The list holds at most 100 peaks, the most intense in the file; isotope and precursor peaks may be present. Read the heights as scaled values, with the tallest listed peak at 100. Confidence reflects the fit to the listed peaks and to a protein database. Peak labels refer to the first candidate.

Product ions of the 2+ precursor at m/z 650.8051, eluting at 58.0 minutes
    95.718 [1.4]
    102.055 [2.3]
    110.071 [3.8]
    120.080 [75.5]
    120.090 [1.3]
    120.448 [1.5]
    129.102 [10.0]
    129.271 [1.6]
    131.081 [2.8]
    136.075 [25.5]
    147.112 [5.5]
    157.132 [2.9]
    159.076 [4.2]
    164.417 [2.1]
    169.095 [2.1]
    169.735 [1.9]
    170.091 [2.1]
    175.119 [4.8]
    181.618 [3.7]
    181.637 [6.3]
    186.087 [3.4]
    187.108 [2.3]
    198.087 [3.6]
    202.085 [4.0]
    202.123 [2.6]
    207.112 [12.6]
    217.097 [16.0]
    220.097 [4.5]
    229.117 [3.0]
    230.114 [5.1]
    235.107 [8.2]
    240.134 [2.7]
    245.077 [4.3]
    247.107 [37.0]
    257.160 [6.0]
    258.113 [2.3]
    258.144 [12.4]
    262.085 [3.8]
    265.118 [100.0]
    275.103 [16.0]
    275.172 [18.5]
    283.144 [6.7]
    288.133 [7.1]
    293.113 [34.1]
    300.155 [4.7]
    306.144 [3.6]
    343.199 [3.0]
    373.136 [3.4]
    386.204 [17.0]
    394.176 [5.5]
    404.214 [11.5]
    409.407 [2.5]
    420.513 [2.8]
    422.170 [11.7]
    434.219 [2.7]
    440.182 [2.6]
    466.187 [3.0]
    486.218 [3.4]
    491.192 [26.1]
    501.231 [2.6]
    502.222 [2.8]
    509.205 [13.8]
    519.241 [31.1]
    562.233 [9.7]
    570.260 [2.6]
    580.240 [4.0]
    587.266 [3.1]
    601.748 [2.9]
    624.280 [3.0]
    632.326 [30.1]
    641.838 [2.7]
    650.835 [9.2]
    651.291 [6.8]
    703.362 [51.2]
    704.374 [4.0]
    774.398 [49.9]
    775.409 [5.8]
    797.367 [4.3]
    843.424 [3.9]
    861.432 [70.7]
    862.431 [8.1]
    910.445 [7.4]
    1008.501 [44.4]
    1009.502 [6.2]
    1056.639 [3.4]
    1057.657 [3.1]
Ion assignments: 102.06 a1; 120.08 imm F; 129.10 y1-H2O; 131.08 SA-CO internal; 136.08 imm Y; 147.11 y1; 159.08 SA internal; 207.11 FS-CO internal; 217.10 FS-H2O internal; 229.12 LD internal; 230.11 SAA internal; 235.11 FS internal; 245.08 DE internal; 257.16 y2-H2O; 258.14 y2-NH3; 265.12 a2; 275.10 b2-H2O; 275.17 y2; 288.13 FSA-H2O internal; 293.11 b2; 300.16 ALD internal; 306.14 FSA internal; 343.20 SAAL internal; 373.14 DEQ internal; 386.20 y3-H2O; 404.21 y3; 422.17 b3-H2O; 440.18 b3; 486.22 LDEQ internal; 501.23 y4-H2O; 509.21 b4-H2O; 519.24 y4; 580.24 b5-H2O; 632.33 y5; 703.36 y6; 774.40 y7; 775.41 y7 isotope; 843.42 y8-H2O; 861.43 y8; 862.43 y8 isotope; 1008.50 y9; 1009.50 y9 isotope
Putative peptide: EYFSAALDEQK
Confidence in the match: very strong
Formula: C58H85N13O21
Calculated monoisotopic mass: 1299.5983 Da
Precursor mass error: -2.0 ppm
Matched intensity: 78%
Source protein: Sterol 14-demethylase (CYP51G1, Q9SAA9)
Observed mass: 1299.596 Da

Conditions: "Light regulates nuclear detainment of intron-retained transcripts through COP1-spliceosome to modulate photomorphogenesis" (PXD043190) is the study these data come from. The sample was taken from Arabidopsis thaliana. The digestion used trypsin. Tandem mass spectra were obtained on Orbitrap Fusion by means of HCD fragmentation.